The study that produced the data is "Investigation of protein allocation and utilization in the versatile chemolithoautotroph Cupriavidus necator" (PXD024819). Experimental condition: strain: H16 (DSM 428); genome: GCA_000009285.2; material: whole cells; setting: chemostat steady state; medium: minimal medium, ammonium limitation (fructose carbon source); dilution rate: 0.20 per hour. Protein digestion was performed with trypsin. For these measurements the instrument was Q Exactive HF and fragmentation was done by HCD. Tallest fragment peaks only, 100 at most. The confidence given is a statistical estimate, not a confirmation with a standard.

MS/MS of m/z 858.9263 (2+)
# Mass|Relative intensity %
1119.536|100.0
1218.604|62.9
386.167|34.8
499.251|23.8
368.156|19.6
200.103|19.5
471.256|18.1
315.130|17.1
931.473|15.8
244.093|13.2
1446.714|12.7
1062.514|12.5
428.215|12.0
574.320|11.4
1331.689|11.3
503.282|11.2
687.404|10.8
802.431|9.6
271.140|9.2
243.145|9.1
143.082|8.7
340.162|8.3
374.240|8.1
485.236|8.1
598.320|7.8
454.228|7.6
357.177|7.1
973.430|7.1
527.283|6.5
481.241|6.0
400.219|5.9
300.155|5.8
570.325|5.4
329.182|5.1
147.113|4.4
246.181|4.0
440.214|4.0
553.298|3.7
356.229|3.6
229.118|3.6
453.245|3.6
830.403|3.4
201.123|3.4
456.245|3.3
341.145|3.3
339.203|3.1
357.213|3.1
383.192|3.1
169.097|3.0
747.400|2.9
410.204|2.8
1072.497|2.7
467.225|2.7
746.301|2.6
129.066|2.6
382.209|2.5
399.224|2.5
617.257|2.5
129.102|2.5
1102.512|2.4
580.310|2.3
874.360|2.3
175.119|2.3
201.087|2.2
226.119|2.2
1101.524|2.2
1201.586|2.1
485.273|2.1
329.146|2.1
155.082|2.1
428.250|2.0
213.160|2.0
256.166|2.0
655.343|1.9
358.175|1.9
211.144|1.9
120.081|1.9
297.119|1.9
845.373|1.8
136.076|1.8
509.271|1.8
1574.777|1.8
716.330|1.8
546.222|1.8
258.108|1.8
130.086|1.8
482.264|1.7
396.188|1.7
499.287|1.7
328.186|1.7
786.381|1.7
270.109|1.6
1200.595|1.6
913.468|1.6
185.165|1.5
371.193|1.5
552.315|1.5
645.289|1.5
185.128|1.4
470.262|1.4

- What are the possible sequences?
  AAGADIVGMEDLAEQVK (99%)

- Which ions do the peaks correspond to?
  1119.536 -> y10 | 1218.604 -> y11 | 386.167 -> b5 | 499.251 -> b6 | 368.156 -> b5-H2O | 200.103 -> b3 | 471.256 -> a6 | 315.130 -> AGAD internal | 931.473 -> y8 | 244.093 -> GAD internal | 1446.714 -> y13 | 1062.514 -> y9 | 428.215 -> AEQV internal | 574.320 -> y5 | 1331.689 -> y12 | 503.282 -> y4 | 687.404 -> y6 | 802.431 -> y7 | 271.140 -> b4 | 243.145 -> a4 | 143.082 -> b2 | 374.240 -> y3 | 598.320 -> b7 | 357.177 -> EQV internal | 481.241 -> b6-H2O | 300.155 -> ADI internal | 570.325 -> a7 | 147.113 -> y1 | 246.181 -> y2 | 356.229 -> y3-H2O | 229.118 -> DI internal | 201.123 -> DI-CO internal | 357.213 -> y3-NH3 | 129.066 -> AG internal | 399.224 -> ADIV internal | 129.102 -> y1-H2O | 1102.512 -> y10-NH3 | 580.310 -> b7-H2O | 201.087 -> AE internal | 1101.524 -> y10-H2O | 1201.586 -> y11-NH3 | 485.273 -> y4-H2O | 329.146 -> AEQ internal | 213.160 -> IV internal | 655.343 -> b8 | 358.175 -> a5 | 1574.777 -> y15 | 258.108 -> EQ internal | 130.086 -> y1-NH3 | 328.186 -> DIV internal | 786.381 -> b9 | 1200.595 -> y11-H2O | 913.468 -> y8-H2O | 185.165 -> IV-CO internal | 185.128 -> LA internal

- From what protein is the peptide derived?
  Large ribosomal subunit protein uL1 (rplA, Q0K603), residues 89 to 105.

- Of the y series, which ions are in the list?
  y1, y2, y3, y4, y5, y6, y7, y8, y9, y10, y11, y12, y13 and y15.

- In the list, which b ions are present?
  b2, b3, b4, b5, b6, b7, b8 and b9.